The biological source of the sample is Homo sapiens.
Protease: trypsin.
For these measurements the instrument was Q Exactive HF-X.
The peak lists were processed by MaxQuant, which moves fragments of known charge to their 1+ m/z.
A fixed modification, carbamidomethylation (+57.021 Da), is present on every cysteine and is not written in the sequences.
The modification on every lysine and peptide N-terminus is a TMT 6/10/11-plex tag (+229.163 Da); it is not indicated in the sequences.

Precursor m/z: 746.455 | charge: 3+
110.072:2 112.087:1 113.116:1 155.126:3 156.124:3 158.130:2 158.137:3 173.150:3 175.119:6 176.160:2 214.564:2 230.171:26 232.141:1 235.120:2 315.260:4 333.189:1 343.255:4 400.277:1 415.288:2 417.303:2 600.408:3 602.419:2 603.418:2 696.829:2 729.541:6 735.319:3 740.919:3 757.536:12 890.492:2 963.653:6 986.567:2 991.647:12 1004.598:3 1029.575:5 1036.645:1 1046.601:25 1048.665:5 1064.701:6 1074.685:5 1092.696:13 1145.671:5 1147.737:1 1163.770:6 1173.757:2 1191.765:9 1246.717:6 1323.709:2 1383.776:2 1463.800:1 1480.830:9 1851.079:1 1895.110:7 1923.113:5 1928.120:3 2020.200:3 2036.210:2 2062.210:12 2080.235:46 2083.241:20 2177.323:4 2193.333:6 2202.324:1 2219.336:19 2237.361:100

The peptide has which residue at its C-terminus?
Arginine [R].

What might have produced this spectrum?
1) IGKPHTVPCKVTGR | 99%

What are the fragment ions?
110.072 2 immonium H
112.087 1 immonium R-NH3
113.116 1 ?
155.126 3 ?
156.124 3 ?
158.130 2 ?
158.137 3 ?
173.150 3 ?
175.119 6 y1
176.160 2 ?
214.564 2 ?
230.171 26 whole tag
232.141 1 y2
235.120 2 ?
315.260 4 a1
333.189 1 y3
343.255 4 b1
400.277 1 b2
415.288 2 ?
417.303 2 ?
600.408 3 ?
602.419 2 ?
603.418 2 ?
696.829 2 ?
729.541 6 a3
735.319 3 ?
740.919 3 y11 2+
757.536 12 b3
890.492 2 ?
963.653 6 a5
986.567 2 ?
991.647 12 b5
1004.598 3 ?
1029.575 5 y7-NH3
1036.645 1 ?
1046.601 25 y7
1048.665 5 ?
1064.701 6 a6
1074.685 5 b6-H2O
1092.696 13 b6
1145.671 5 y8
1147.737 1 ?
1163.770 6 a7
1173.757 2 b7-H2O
1191.765 9 b7
1246.717 6 y9
1323.709 2 ?
1383.776 2 y10
1463.800 1 y11-NH3
1480.830 9 y11
1851.079 1 ?
1895.110 7 y13
1923.113 5 ?
1928.120 3 ?
2020.200 3 ?
2036.210 2 ?
2062.210 12 ?
2080.235 46 ?
2083.241 20 ?
2177.323 4 ?
2193.333 6 ?
2202.324 1 ?
2219.336 19 ?
2237.361 100 p

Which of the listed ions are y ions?
y1, y2, y3, y7, y8, y9, y10, y11 and y13.